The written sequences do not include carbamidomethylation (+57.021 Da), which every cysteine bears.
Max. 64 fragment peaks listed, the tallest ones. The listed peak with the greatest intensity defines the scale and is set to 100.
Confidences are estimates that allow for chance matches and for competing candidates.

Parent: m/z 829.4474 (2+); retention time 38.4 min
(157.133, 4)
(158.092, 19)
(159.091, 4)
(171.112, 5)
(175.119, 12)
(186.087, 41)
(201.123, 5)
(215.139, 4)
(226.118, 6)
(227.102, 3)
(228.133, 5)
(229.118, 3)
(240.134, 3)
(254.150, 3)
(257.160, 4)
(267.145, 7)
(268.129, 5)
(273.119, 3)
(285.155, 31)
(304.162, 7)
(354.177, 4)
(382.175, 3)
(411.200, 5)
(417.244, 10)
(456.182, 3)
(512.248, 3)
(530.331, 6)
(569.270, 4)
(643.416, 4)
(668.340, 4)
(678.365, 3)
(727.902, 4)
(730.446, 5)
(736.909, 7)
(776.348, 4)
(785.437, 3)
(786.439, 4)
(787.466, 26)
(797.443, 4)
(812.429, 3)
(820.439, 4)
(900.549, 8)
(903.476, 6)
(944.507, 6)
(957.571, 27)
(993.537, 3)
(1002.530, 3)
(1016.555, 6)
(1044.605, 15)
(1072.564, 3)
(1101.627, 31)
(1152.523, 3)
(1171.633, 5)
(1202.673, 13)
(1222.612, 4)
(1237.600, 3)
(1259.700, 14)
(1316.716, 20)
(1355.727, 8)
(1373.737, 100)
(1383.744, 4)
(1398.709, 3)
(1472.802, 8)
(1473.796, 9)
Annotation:
  175.119 y1 +R
  304.162 y2 +E
  417.244 y3 +L
  530.331 y4 +L
  643.416 y5 +L
  730.446 y6 +S
  787.466 y7 +G
  900.549 y8 +L
  957.571 y9 +G
  1044.605 y10 +S
  1101.627 y11 +G
  1202.673 y12 +T
  1259.700 y13 +G
  1316.716 y14 +G
  1373.737 y15 +G
  1472.802 y16 +V
  736.909 y16 2+
  186.087 b2 +NA
  285.155 b3 +V
  1355.727 y15-H2O
  678.365 y15-H2O 2+
  727.902 y16-H2O 2+
  267.145 b3-H2O
  268.129 b3-NH3
  382.175 b5-NH3
  158.092 a2
  257.160 a3
  820.439 p-H2O 2+
  171.112 int AV
  201.123 int SL
  228.133 int AVG
  273.119 int GGGT
  1473.796 y16 13C
Rank 1: NAVGGGTGSGLGSLLLER, 99%
Formula: C69H120N22O25 | Theoretical neutral mass: 1656.8795 Da | Precursor mass error: +0.5 ppm | Intensity explained: 80% | Backbone bonds with an ion: 16 of 17 | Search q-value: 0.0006 | Termini: one end was not made by the enzyme | Stretches of unproven order: N1-A2

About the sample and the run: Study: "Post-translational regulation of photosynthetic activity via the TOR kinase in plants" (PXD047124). The sample analysed here came from Nicotiana benthamiana. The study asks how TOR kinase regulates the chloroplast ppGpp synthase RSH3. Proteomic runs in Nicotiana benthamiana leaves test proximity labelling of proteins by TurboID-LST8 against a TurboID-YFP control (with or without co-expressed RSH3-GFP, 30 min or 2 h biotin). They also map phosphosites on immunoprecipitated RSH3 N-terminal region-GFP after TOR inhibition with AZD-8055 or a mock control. The sample: material: leaf; treatment: biotin labelling; time: 30 min; extract: streptavidin enrichment of biotinylated proteins. Peptides were generated by digestion with trypsin. Instrument: Q Exactive (fragmentation by HCD).